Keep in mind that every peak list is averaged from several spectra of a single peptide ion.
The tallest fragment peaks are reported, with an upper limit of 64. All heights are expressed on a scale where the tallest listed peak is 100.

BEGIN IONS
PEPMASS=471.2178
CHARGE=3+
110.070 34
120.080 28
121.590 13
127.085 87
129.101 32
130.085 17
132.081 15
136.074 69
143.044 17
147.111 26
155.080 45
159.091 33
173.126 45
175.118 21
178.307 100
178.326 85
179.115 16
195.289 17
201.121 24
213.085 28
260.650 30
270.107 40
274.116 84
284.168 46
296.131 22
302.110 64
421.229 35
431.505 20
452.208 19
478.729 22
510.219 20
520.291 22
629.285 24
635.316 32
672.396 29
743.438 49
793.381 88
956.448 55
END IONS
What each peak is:
y1 +K 147.111
y2 +H 284.168
y3 +H 421.229
y4 +V 520.291
y4^2 260.650
y5 +D 635.316
y7 +GT 793.381
y8 +Y 956.448
y8^2 478.729
y10^2 +DW 629.285
y11^3 +P 452.208
b2 +GP 155.080
b3 +D 270.107
y1-18 129.101
y1-17 130.085
a2 127.085
PD internal 213.085
DW-28 internal 274.116
DW internal 302.110
imm H 110.070
imm Y 136.074
imm W 159.091
Peptide matches:
- GPDWYGTDVHHK	99%
Modifications: none; Chemical formula: C64H86N18O19; Explained intensity: 64%; Bonds covered: 10 of 11; From protein: Glyoxylate/hydroxypyruvate reductase B (ghrB, P37666); Protein positions: 135-146; Residues the ladder does not order: G6-T7

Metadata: Material from Escherichia coli was analysed. The spectra were recorded with HCD fragmentation.